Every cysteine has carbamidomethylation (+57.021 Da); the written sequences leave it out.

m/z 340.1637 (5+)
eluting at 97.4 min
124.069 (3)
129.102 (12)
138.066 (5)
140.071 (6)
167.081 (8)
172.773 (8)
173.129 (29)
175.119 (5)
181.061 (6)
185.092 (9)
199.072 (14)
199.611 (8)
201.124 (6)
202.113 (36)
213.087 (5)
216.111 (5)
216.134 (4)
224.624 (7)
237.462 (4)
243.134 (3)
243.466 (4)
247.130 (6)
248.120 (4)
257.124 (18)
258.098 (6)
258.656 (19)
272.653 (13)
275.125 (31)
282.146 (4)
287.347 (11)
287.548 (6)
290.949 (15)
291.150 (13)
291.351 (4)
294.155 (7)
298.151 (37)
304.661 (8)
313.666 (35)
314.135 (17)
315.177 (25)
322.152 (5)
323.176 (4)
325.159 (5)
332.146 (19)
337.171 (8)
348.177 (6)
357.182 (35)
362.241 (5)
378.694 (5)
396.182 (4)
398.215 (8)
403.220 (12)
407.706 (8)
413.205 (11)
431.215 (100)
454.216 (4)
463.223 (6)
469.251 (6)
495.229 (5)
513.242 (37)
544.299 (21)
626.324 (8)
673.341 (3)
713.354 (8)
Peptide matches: unidentified
Neutral mass: 1695.782 Da

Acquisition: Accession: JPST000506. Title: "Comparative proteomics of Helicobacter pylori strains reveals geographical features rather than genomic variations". Conditions of this sample: organism: Helicobacter pylori. Protease for the digest: trypsin.